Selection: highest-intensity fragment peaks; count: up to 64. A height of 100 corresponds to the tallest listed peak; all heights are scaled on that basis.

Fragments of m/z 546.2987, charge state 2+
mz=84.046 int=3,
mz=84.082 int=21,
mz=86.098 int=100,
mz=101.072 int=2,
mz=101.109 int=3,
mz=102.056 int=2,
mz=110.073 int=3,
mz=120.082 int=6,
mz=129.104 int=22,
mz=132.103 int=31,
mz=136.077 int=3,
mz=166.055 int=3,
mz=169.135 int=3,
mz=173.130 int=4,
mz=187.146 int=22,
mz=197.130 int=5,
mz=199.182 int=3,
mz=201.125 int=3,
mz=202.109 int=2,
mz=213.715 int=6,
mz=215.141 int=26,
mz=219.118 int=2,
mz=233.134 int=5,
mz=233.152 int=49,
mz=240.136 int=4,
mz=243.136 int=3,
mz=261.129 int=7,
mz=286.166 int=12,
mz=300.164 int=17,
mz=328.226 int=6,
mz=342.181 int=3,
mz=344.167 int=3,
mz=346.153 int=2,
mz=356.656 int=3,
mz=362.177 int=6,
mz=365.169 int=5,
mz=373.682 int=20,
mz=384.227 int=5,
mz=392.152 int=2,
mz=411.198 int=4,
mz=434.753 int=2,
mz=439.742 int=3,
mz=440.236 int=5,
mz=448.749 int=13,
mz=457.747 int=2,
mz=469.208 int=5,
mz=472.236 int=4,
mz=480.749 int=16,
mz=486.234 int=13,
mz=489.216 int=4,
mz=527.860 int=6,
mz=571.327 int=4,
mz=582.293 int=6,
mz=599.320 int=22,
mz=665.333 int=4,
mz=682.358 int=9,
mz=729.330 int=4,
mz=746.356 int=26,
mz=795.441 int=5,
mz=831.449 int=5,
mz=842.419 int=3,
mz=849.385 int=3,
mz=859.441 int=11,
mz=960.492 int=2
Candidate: KENNIM[Oxidation]ITL (prob. 99%)
Mods: oxidation on M6; Mass error: +12.4 ppm; Bonds covered: 5 of 8; Protein: STE20-like serine/threonine-protein kinase (SLK, Q9H2G2); Protein positions: 451-459
Annotated peaks: 132.103 (y1+) | 233.152 (y2+) | 486.234 (b4+) | 599.320 (b5+) | 300.164 (b5++) | 746.356 (b6+) | 373.682 (b6++) | 859.441 (b7+) | 960.492 (b8+) | 480.749 (b8++) | 215.141 (y2-H2O+) | 328.226 (y3-H2O+) | 240.136 (b2-H2O+) | 469.208 (b4-NH3+) | 582.293 (b5-NH3+) | 682.358 (b6-CH4SO+) | 729.330 (b6-NH3+) | 365.169 (b6-NH3++) | 795.441 (b7-CH4SO+) | 842.419 (b7-NH3+) | 472.236 (b8-NH3++) | 101.109 (a1+) | 571.327 (a5+) | 831.449 (a7+) | 233.134 (int(IM[Oxidation]-CO)) | 261.129 (int(IM[Oxidation])) | 342.181 (int(NNI)) | 344.167 (int(M[Oxidation]IT-H2O)) | 362.177 (int(M[Oxidation]IT)) | 489.216 (int(NNIM[Oxidation])) | 84.046 (immonium E-H2O) | 84.082 (immonium K-NH3) | 86.098 (immonium L/I) | 102.056 (immonium E)

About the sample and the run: The sample under study is from Homo sapiens. Experimental condition: strain: HAP1; material: cultured cells; extract: HLA class I immunopeptides (W6/32 immunoprecipitation). No protease step here; the peptides were measured undigested. Acquisition details: instrument Q Exactive HF, fragmentation HCD.